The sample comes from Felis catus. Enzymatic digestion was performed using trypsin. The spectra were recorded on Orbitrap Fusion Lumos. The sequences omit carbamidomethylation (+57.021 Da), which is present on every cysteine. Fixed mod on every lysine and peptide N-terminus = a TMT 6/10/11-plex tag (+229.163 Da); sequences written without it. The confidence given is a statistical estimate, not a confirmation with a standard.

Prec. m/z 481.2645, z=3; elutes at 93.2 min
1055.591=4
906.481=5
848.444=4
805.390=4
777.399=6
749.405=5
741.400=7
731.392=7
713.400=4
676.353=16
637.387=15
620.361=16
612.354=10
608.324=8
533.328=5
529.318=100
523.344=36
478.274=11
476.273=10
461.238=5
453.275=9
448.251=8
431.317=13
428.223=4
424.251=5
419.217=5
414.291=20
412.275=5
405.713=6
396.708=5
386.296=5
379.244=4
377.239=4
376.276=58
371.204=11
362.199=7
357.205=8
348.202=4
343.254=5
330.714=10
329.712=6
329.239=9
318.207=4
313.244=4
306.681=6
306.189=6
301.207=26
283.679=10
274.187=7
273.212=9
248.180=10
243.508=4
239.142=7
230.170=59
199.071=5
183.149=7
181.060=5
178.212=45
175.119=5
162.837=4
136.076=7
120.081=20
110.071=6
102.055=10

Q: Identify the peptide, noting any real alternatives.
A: ALDM(ox)ENFK [very high, 99%]

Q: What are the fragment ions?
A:
  102.06 imm E
  120.08 imm F
  230.17 whole tag
  273.21 a1
  301.21 b1
  376.28 y1
  386.30 a2
  414.29 b2
  523.34 y2
  529.32 b3
  612.35 b4-CH4SO
  620.36 y3-NH3
  637.39 y3
  676.35 b4
  741.40 b5-CH4SO
  749.41 y4-NH3
  777.40 a5
  805.39 b5

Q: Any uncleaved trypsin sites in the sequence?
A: There are none.